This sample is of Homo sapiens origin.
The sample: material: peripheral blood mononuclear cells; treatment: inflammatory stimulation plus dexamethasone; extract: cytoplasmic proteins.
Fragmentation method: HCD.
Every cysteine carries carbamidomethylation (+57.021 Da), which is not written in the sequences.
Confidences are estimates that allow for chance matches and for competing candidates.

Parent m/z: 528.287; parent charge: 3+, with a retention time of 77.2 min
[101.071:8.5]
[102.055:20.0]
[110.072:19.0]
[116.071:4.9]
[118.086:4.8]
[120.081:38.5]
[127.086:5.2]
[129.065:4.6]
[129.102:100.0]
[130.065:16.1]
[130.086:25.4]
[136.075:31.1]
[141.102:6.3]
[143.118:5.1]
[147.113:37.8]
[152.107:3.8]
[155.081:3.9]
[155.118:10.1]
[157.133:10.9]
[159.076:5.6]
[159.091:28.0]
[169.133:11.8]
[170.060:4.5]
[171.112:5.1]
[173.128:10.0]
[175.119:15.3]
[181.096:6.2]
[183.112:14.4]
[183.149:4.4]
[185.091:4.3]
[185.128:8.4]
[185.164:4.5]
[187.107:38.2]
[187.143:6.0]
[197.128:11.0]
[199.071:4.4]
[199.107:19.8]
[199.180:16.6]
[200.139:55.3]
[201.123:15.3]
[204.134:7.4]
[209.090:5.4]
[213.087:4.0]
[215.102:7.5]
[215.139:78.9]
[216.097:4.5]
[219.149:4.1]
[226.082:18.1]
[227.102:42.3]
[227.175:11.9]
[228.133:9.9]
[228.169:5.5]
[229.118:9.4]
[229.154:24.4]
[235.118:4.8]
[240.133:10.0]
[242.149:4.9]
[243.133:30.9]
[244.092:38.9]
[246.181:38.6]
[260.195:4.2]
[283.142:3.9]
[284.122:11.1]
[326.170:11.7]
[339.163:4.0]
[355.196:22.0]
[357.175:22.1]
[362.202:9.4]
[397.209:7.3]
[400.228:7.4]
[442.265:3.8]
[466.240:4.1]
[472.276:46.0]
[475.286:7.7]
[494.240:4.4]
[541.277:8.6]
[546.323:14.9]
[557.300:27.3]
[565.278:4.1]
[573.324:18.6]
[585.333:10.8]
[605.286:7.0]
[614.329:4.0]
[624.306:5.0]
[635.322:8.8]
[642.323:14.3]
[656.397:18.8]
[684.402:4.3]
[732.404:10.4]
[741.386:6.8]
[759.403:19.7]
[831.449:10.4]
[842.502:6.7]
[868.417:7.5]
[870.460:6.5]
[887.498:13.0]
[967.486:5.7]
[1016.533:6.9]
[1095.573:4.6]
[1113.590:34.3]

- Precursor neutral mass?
  A neutral mass of 1581.839 Da follows from (m/z − 1.00728) × 3.

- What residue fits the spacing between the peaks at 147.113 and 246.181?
  Measured gap 99.068 versus residue mass 99.068: a match to valine (V).

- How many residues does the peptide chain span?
  Length: 13 residues.

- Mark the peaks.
  y1-18: 129.102
a2: 215.139
y4: 472.276
y2: 246.181
y1: 147.113
y9: 1113.590
b2: 243.133
imm. W: 159.091
y9(2+): 557.300
y1-17: 130.086
y2-17: 229.154
b3: 357.175
internal-PEK: 355.196
imm. E: 102.055
y6: 759.403
y5: 573.324
internal-PEKWT: 642.323
y7: 887.498
internal-PEV: 326.170
internal-PEKW: 541.277
y8: 1016.533
y6-18: 741.386
y2-18: 228.169
y9-18: 1095.573
b3-18: 339.163

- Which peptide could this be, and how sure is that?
  LENIPEKWTPEVK 99%